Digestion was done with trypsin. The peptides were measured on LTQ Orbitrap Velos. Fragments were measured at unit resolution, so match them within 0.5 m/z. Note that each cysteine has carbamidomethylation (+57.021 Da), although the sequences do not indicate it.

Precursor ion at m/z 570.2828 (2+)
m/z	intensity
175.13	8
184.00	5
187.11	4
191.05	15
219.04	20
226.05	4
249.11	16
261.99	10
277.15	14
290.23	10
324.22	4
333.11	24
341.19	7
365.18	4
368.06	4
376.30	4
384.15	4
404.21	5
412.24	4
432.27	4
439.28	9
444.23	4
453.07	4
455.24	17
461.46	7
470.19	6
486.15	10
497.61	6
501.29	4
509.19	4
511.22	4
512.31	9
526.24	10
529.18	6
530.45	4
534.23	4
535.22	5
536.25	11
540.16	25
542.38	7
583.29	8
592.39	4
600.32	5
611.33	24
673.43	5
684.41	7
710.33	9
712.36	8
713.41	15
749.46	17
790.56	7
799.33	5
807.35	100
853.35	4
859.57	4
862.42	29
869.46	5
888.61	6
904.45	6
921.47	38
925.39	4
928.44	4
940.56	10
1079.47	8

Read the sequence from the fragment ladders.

Since the precursor at m/z 570.2828 has charge 2+, its neutral mass is 1138.551 Da.

For the y series, read from the C-terminus and start from water plus a proton (19.018):
y1 175.13: +156.11 = R
y2 290.23: +115.10 = D
y3 453.07: +162.84 = Y
y4 540.16: +87.09 = S
y5 611.33: +71.17 = A
y6 710.33: +99.00 = V
y7 807.35: +97.02 = P
y8 921.47: +114.12 = N
From the last y ion to the whole peptide (MH+): 218.09 = a gap that may be A + F, or A + M(+15.99), or M + S (this step gives no order)

b series, reading in from the N-terminus, initial value a proton (1.007):
b2 219.04: +218.03 = a gap that may be A + F, or A + M(+15.99), or M + S (this step gives no order)
b3 333.11: +114.07 = N
b5 529.18: +196.07 = a gap that may be P + V (this step gives no order)
b6 600.32: +71.14 = A

From these steps alone: (218.03 Da)NPVASYDR.

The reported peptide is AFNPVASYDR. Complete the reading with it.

The gap of 218.03 is AF, calculated 218.106.
Total: 1138.541 Da calculated, 1138.551 Da from the precursor.

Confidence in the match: confident
Labelled peaks: 175.13 (y(1)); 290.23 (y(2)); 453.07 (y(3)); 540.16 (y(4)); 611.33 (y(5)); 710.33 (y(6)); 807.35 (y(7)); 404.21 (y(7)^2+); 921.47 (y(8)); 219.04 (b(2)); 333.11 (b(3)); 529.18 (b(5)); 600.32 (b(6)); 904.45 (y(8)-NH3); 412.24 (b(4)-H2O); 511.22 (b(5)-H2O); 512.31 (b(5)-NH3); 583.29 (b(6)-NH3); 191.05 (a(2)); 501.29 (a(5))